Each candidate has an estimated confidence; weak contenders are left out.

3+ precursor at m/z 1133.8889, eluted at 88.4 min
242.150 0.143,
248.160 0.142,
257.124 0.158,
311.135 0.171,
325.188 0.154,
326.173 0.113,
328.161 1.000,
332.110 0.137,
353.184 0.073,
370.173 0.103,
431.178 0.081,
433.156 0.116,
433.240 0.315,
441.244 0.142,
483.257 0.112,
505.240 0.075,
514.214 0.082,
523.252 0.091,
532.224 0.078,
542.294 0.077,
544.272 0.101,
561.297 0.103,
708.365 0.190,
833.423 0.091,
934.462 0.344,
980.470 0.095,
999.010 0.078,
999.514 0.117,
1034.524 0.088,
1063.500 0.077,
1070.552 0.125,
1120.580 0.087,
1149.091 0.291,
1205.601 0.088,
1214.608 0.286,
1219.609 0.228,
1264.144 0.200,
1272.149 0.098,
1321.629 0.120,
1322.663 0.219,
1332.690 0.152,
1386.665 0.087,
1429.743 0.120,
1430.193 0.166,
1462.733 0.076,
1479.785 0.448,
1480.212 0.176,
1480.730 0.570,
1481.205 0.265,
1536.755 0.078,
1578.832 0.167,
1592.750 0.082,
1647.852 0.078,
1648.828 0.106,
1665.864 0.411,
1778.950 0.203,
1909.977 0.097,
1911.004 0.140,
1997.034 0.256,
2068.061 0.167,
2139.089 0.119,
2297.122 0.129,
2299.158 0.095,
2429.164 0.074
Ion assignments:
mz,ion
248.160,y2+ +TK
433.240,y4+ +GQ
561.297,y5+ +Q
708.365,y6+ +F
934.462,y8+ +PE
1063.500,y9+ +E
1219.609,y10+ +R
1332.690,y11+ +I
1479.785,y12+ +F
1578.832,y13+ +V
1665.864,y14+ +S
833.423,y14++
1778.950,y15+ +L
1909.977,y16+ +M
1997.034,y17+ +S
999.010,y17++
2068.061,y18+ +A
1034.524,y18++
2139.089,y19+ +A
1120.580,y20++ +T
2297.122,y21+ +G
1149.091,y21++
1214.608,y22++ +M
1264.144,y23++ +V
1321.629,y24++ +D
1480.212,y27++ +TSE
1536.755,y28++ +I
328.161,b3+ +AQQ
441.244,b4+ +I
542.294,b5+ +T
544.272,y5-NH3+
523.252,y9-H2O++
1462.733,y12-NH3+
1647.852,y14-H2O+
1648.828,y14-NH3+
1205.601,y22-H2O++
311.135,b3-NH3+
242.150,int(QI)
257.124,int(QQ)
332.110,int(SED)
431.178,int(SEDV)
433.156,int(TSED)
999.514,y17++ 13C
Sequences that fit:
  AQQITSEDVMGTAASMLSVFIREPEFQGQTK	confident, 99%
Theoretical neutral mass: 3398.6486 Da; Error: -1.1 ppm; Share of listed intensity explained: 73%; Bond coverage: 24 of 30; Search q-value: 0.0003; Protein match: DNA topoisomerase 4 subunit B (parE, N0B6T4); Stretches of unproven order: A1-Q3, S6-E7, P24-E25, G28-Q29, T30-K31

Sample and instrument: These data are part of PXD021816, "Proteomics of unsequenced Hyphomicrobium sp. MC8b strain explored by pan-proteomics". Taxon: Hyphomicrobium sp. MC8b. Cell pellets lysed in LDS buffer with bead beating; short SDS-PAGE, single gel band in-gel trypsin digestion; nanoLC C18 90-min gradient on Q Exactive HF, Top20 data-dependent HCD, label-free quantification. The sample: strain: MC8b; material: cells; medium: mineral minimal medium; time: exponential phase; genome: PRJEB40967. Cleaved with trypsin. Instrument: Q Exactive HF.